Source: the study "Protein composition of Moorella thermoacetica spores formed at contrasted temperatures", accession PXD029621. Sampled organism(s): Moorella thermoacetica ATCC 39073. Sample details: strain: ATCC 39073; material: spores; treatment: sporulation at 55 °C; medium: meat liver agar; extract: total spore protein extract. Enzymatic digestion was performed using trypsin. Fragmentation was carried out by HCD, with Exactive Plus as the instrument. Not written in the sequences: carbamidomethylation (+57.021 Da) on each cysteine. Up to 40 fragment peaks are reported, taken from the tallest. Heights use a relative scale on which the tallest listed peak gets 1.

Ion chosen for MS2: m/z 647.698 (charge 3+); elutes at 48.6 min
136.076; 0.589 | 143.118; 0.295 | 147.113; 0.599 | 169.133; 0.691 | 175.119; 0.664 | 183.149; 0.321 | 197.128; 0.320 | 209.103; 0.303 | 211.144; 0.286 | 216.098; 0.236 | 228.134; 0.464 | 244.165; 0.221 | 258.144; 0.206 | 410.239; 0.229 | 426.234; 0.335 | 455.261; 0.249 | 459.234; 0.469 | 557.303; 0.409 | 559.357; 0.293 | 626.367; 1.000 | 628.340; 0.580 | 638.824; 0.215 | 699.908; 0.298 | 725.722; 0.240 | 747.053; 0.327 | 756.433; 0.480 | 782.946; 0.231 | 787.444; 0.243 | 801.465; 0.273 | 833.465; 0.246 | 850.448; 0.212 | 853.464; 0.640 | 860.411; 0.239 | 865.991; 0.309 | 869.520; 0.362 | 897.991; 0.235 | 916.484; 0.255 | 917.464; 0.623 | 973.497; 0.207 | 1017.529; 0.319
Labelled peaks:
175.119	y1
557.303	y5
628.340	y6
756.433	y7
869.520	y8
699.908	y13++
850.448	y16++
860.411	b8
973.497	b9
897.991	y17-H2O++
410.239	b4-H2O
426.234	KAPE internal
136.076	imm Y
Ranked matches:
1. KLDADPGYLVIKAPEGVR (prob. 0.99)
Modified residues: none | Elemental formula: C88H145N23O26 | Calculated monoisotopic mass: 1940.0731 Da | Intensity explained: 33% | Cleavages seen: 9 of 17 | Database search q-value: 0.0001 | Protein match: Copper amine oxidase-like protein (Moth_2343, Q2RG10) | Species: Moorella thermoacetica